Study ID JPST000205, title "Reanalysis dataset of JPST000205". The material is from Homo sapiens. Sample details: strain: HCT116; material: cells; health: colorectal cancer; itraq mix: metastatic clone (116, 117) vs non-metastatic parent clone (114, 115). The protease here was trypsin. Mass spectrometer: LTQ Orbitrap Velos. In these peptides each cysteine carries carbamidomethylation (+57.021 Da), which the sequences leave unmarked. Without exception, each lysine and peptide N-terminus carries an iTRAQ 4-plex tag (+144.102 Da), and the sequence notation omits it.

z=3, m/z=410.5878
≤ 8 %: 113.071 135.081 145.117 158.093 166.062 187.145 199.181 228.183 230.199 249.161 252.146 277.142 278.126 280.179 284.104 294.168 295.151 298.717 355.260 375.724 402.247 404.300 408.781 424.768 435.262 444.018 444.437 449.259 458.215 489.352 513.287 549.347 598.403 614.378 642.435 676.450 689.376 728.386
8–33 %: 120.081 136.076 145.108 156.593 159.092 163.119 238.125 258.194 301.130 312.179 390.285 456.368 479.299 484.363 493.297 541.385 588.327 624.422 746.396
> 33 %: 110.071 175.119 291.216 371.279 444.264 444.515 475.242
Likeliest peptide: LLIGTLYHR
Est. probability: 99%
Calculated mass: 1228.7414 Da | Mass error: +0.2 ppm | Observed mass: 1228.742 Da
Ions assigned: 475.242 is y3; 175.119 is y1; 110.071 is immonium H; 371.279 is b2; 136.076 is immonium Y; 541.385 is b4; 624.422 is b5-H2O; 588.327 is y4; 258.194 is b1; 484.363 is b3; 312.179 is y2; 145.108 is cleaved tag; 746.396 is y6; 456.368 is a3; 301.130 is internal YH; 238.125 is y3++; 156.593 is y2++; 230.199 is a1; 642.435 is b5; 458.215 is y3-NH3; 158.093 is y1-NH3; 689.376 is y5; 294.168 is y2-H2O; 295.151 is y2-NH3; 728.386 is y6-H2O